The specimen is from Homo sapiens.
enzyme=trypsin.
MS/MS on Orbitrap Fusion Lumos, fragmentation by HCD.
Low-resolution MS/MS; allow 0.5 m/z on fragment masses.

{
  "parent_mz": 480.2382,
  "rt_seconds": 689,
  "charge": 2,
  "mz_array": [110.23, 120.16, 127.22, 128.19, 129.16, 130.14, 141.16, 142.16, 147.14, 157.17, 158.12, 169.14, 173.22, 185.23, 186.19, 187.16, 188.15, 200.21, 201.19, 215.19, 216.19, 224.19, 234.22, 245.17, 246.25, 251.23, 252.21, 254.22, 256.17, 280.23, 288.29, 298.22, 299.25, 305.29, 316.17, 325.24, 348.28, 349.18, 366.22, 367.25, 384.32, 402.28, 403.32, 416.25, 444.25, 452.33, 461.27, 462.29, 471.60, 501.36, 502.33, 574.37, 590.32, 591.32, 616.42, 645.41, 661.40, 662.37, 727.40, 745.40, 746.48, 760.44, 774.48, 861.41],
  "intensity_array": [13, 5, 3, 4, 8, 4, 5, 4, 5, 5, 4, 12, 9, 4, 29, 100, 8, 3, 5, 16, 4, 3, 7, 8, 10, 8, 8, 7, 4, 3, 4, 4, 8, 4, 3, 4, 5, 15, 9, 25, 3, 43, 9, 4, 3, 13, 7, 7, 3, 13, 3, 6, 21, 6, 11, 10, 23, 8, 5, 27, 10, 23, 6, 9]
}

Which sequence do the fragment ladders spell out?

Charge 2+ and m/z 480.2382 put the neutral mass of the precursor at 958.462 Da.

y ladder from the C-terminus, baseline water + proton = 19.018:
y1 147.14: +128.12 = K/Q
y2 234.22: +87.08 = S
y3 305.29: +71.07 = A
y4 402.28: +96.99 = P
y5 501.36: +99.08 = V
y6 616.42: +115.06 = D
y7 745.40: +128.98 = E
Step from the last y ion to MH+: 214.07 = a gap that could be D + V, or L/I + T

Result: <gap 214.07>EDVPAS(K/Q), incomplete where a mass is shown.

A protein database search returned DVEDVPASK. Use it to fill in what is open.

214.07 = DV (calculated 214.095)
Calculated mass 958.461 Da; observed 958.462 Da.

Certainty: 0.99
Identified fragments: a2 at 187.16, y4 at 402.28, y7 at 745.40, b2 at 215.19, y5 at 501.36, y6 at 616.42, y7 isotope at 746.48, y4 isotope at 403.32, y1-H2O at 129.16, y5++ at 251.23, y2 at 234.22, y1 at 147.14, y7-H2O at 727.40, y3 at 305.29, y3-NH3 at 288.29, y4-H2O at 384.32, y5 isotope at 502.33, a3 at 316.17